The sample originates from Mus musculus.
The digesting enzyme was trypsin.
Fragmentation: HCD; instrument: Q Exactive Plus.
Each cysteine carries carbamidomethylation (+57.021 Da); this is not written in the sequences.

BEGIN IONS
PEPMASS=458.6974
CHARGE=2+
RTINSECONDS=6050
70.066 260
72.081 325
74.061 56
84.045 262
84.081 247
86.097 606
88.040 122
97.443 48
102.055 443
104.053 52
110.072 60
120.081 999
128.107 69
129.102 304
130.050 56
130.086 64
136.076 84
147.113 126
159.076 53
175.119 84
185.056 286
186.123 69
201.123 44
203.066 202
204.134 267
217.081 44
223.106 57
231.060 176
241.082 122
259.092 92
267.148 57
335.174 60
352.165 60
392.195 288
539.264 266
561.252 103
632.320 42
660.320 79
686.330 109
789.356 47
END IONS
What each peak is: {"120.081": "imm(F)", "129.102": "y1-H2O+", "392.195": "y4+", "204.134": "y2+", "539.264": "y5+", "84.081": "imm(K-NH3)", "203.066": "a2+", "231.060": "b2+", "147.113": "y1+", "88.040": "a1+", "686.330": "y6+", "186.123": "y2-H2O+", "130.086": "y1-NH3+", "335.174": "y3+", "352.165": "int. FFG", "104.053": "imm(M)"}
Possible sequences:
#1 DDFFGMGK (99%)
Elemental formula: C41H57N9O13S
Precursor error: +0.6 ppm
Explained intensity: 50%
Cleavages seen: 6 of 7
Organism: Mus musculus
Observed mass: 915.380 Da
Order not shown by the fragments: none